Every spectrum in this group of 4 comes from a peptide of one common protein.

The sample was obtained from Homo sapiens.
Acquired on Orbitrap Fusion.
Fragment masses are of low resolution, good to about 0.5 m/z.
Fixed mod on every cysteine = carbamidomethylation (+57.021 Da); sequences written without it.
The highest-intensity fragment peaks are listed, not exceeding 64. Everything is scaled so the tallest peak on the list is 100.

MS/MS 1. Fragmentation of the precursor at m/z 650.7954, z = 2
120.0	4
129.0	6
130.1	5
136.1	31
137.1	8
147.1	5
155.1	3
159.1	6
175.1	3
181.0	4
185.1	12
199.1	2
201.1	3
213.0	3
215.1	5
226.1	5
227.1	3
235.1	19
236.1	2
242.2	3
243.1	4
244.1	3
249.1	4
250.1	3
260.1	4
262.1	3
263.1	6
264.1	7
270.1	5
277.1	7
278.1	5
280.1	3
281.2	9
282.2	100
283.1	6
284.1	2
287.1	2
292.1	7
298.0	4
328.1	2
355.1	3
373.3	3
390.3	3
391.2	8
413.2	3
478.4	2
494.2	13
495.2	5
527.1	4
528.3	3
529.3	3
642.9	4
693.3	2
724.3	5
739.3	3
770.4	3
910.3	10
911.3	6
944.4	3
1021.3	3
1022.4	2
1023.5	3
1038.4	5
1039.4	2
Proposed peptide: VYQWDDPDPR[Label:13C(6)15N(4)]
Conf.: very strong
Matched peaks:
120.0	4	unassigned
129.0	6	unassigned
130.1	5	unassigned
136.1	31	Y immonium
137.1	8	unassigned
147.1	5	unassigned
155.1	3	unassigned
159.1	6	W immonium
175.1	3	unassigned
181.0	4	unassigned
185.1	12	y1+
199.1	2	unassigned
201.1	3	unassigned
213.0	3	unassigned
215.1	5	unassigned
226.1	5	unassigned
227.1	3	unassigned
235.1	19	a2+
236.1	2	unassigned
242.2	3	unassigned
243.1	4	unassigned
244.1	3	unassigned
249.1	4	unassigned
250.1	3	unassigned
260.1	4	unassigned
262.1	3	unassigned
263.1	6	b2+
264.1	7	y2-H2O+
270.1	5	unassigned
277.1	7	unassigned
278.1	5	unassigned
280.1	3	unassigned
281.2	9	unassigned
282.2	100	y2+
283.1	6	unassigned
284.1	2	unassigned
287.1	2	unassigned
292.1	7	unassigned
298.0	4	unassigned
328.1	2	unassigned
355.1	3	unassigned
373.3	3	unassigned
390.3	3	unassigned
391.2	8	b3+
413.2	3	unassigned
478.4	2	unassigned
494.2	13	y4+
495.2	5	y4+ iso1
527.1	4	unassigned
528.3	3	unassigned
529.3	3	unassigned
642.9	4	unassigned
693.3	2	unassigned
724.3	5	y6+
739.3	3	unassigned
770.4	3	unassigned
910.3	10	y7+
911.3	6	y7+ iso1
944.4	3	unassigned
1021.3	3	unassigned
1022.4	2	unassigned
1023.5	3	unassigned
1038.4	5	y8+
1039.4	2	y8+ iso1

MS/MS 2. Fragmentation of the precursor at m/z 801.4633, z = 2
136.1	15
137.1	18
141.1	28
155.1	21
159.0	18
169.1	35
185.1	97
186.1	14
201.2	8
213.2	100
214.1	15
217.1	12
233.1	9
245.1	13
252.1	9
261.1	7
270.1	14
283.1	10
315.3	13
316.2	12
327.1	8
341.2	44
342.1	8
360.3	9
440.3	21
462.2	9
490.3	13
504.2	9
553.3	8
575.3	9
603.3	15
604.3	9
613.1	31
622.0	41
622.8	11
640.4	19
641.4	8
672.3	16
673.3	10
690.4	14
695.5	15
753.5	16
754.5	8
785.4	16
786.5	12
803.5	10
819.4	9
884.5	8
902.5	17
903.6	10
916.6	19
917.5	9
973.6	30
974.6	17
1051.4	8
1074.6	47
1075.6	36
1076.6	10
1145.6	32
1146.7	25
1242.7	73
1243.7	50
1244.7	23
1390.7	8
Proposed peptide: VLFPATGYLSIVWK[Label:13C(6)15N(2)]
Conf.: very strong
Matched peaks:
136.1	15	Y immonium
137.1	18	y1-H2O+
141.1	28	unassigned
155.1	21	y1+
159.0	18	W immonium
169.1	35	unassigned
185.1	97	a2+
186.1	14	unassigned
201.2	8	unassigned
213.2	100	b2+
214.1	15	unassigned
217.1	12	unassigned
233.1	9	unassigned
245.1	13	unassigned
252.1	9	unassigned
261.1	7	unassigned
270.1	14	unassigned
283.1	10	unassigned
315.3	13	unassigned
316.2	12	unassigned
327.1	8	unassigned
341.2	44	y2+
342.1	8	unassigned
360.3	9	b3+
440.3	21	y3+
462.2	9	unassigned
490.3	13	unassigned
504.2	9	unassigned
553.3	8	y4+
575.3	9	unassigned
603.3	15	unassigned
604.3	9	unassigned
613.1	31	y11-H2O++
622.0	41	y11++
622.8	11	unassigned
640.4	19	y5+
641.4	8	y5+ iso1
672.3	16	unassigned
673.3	10	unassigned
690.4	14	unassigned
695.5	15	y12++
753.5	16	y6+
754.5	8	y6+ iso1
785.4	16	unassigned
786.5	12	unassigned
803.5	10	unassigned
819.4	9	unassigned
884.5	8	unassigned
902.5	17	unassigned
903.6	10	unassigned
916.6	19	y7+
917.5	9	y7+ iso1
973.6	30	y8+
974.6	17	y8+ iso1
1051.4	8	unassigned
1074.6	47	y9+
1075.6	36	y9+ iso1
1076.6	10	unassigned
1145.6	32	y10+
1146.7	25	y10+ iso1
1242.7	73	y11+
1243.7	50	y11+ iso1
1244.7	23	unassigned
1390.7	8	unassigned

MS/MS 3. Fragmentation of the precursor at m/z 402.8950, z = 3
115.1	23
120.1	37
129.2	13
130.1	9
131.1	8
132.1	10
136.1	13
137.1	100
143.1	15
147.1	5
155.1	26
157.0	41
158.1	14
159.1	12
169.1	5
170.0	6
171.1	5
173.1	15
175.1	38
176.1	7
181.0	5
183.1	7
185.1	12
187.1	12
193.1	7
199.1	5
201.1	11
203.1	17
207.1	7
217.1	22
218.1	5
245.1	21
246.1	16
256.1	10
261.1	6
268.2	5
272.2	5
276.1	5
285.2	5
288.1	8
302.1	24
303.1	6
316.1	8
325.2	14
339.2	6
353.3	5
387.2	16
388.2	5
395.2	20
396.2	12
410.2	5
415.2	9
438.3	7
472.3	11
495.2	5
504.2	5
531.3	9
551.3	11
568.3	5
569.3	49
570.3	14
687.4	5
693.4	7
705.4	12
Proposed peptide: SDEAVK[Label:13C(6)15N(2)]PFGLK[Label:13C(6)15N(2)]
Conf.: very strong
Matched peaks:
115.1	23	unassigned
120.1	37	F immonium
129.2	13	unassigned
130.1	9	unassigned
131.1	8	unassigned
132.1	10	unassigned
136.1	13	unassigned
137.1	100	y1-H2O+
143.1	15	unassigned
147.1	5	unassigned
155.1	26	y1+
157.0	41	unassigned
158.1	14	unassigned
159.1	12	unassigned
169.1	5	unassigned
170.0	6	unassigned
171.1	5	unassigned
173.1	15	unassigned
175.1	38	a2+
176.1	7	unassigned
181.0	5	unassigned
183.1	7	unassigned
185.1	12	b2-H2O+
187.1	12	unassigned
193.1	7	unassigned
199.1	5	unassigned
201.1	11	unassigned
203.1	17	b2+
207.1	7	unassigned
217.1	22	unassigned
218.1	5	unassigned
245.1	21	unassigned
246.1	16	unassigned
256.1	10	unassigned
261.1	6	unassigned
268.2	5	y2+
272.2	5	unassigned
276.1	5	unassigned
285.2	5	y5++
288.1	8	unassigned
302.1	24	unassigned
303.1	6	unassigned
316.1	8	unassigned
325.2	14	y3+
339.2	6	unassigned
353.3	5	y6++
387.2	16	unassigned
388.2	5	unassigned
395.2	20	unassigned
396.2	12	unassigned
410.2	5	unassigned
415.2	9	unassigned
438.3	7	y8++
472.3	11	y4+
495.2	5	unassigned
504.2	5	unassigned
531.3	9	unassigned
551.3	11	unassigned
568.3	5	unassigned
569.3	49	y5+
570.3	14	y5+ iso1
687.4	5	unassigned
693.4	7	unassigned
705.4	12	y6+

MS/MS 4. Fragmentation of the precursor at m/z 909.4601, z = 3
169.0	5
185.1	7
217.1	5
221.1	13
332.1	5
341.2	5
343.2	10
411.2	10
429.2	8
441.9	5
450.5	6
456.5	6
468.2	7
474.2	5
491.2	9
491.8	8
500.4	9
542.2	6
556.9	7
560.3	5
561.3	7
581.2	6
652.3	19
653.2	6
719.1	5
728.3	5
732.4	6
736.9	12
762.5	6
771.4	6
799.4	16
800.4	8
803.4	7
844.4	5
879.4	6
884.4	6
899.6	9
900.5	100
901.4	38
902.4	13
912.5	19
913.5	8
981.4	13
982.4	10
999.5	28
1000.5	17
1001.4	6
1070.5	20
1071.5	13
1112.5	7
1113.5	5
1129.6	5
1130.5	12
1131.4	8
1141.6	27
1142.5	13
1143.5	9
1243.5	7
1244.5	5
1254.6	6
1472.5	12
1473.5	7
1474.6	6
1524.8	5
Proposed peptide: HSQDLAFLSMLNDIAAVPATAMPFR[Label:13C(6)15N(4)]
Conf.: very strong
Matched peaks:
169.0	5	unassigned
185.1	7	y1+
217.1	5	unassigned
221.1	13	unassigned
332.1	5	y2+
341.2	5	unassigned
343.2	10	unassigned
411.2	10	y3-H2O+
429.2	8	y3+
441.9	5	unassigned
450.5	6	unassigned
456.5	6	unassigned
468.2	7	b4+
474.2	5	unassigned
491.2	9	unassigned
491.8	8	unassigned
500.4	9	b9++ or y9++
542.2	6	y4-H2O+
556.9	7	unassigned
560.3	5	y4+
561.3	7	unassigned
581.2	6	b5+
652.3	19	b6+
653.2	6	b6+ iso1
719.1	5	unassigned
728.3	5	unassigned
732.4	6	y6+
736.9	12	b13++
762.5	6	unassigned
771.4	6	unassigned
799.4	16	b7+ or y15++
800.4	8	unassigned
803.4	7	y7+
844.4	5	unassigned
879.4	6	unassigned
884.4	6	unassigned
899.6	9	unassigned
900.5	100	y8+
901.4	38	y8+ iso1
902.4	13	unassigned
912.5	19	b8+
913.5	8	b8+ iso1
981.4	13	b9-H2O+ or y9-H2O+
982.4	10	unassigned
999.5	28	y9+ or b9+
1000.5	17	unassigned
1001.4	6	unassigned
1070.5	20	y10+
1071.5	13	y10+ iso1
1112.5	7	b10-H2O+
1113.5	5	unassigned
1129.6	5	unassigned
1130.5	12	b10+
1131.4	8	b10+ iso1
1141.6	27	y11+
1142.5	13	y11+ iso1
1143.5	9	unassigned
1243.5	7	b11+
1244.5	5	b11+ iso1
1254.6	6	y12+
1472.5	12	b13+
1473.5	7	b13+ iso1
1474.6	6	unassigned
1524.8	5	unassigned

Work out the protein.
Fatty acid synthase (FASN, P49327).